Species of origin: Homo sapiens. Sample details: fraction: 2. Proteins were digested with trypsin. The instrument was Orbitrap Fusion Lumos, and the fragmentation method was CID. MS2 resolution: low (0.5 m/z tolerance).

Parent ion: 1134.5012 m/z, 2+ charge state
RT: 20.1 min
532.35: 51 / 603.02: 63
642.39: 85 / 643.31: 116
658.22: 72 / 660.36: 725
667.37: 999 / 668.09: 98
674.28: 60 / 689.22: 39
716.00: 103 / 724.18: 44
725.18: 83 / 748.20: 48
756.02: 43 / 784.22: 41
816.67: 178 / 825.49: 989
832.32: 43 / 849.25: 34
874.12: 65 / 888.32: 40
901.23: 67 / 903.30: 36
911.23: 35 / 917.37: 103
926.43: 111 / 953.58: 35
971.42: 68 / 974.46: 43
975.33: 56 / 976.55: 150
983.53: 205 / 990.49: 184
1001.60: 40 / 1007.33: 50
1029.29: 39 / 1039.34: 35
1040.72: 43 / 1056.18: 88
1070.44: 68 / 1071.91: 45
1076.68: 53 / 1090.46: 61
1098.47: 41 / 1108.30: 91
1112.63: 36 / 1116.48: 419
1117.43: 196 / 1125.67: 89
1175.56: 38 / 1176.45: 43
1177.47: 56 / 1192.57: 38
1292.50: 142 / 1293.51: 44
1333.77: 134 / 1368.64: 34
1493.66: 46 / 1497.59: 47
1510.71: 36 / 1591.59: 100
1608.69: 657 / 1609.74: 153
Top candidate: [+42.0106]-MENSDSNDK[+229.1629]GSGDQSAAQR
Probability: 0.99
Calculated mass: 2266.9923 Da | Error: -2.0 ppm | Matched intensity: 64% | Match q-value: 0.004 | From protein: E3 ubiquitin-protein ligase RLIM (RLIM, Q9NVW2) | Protein positions: 1-19 | Organism: Homo sapiens | Residues whose order the peaks leave open: M1-N3, S4-D5, S6-N7, G10-S11, S15-R19
Interpreted peaks:
ion	m/z
y11^2	667.37
y14^2	825.49
y6	660.36
b13	1608.69
y17^2 or b17^2	983.53
b13 iso1	1609.74
y10	976.55
b9	1292.50
y11	1333.77
y6-17	643.31
y16^2	926.43
y12-18^2	716.00
b8-18	917.37
b13-17	1591.59
prec-18^2	1125.67
y6-18	642.39
y12^2	725.18
y5	532.35
b12	1493.66
b9 iso1	1293.51
y8	832.32
b6-17	689.22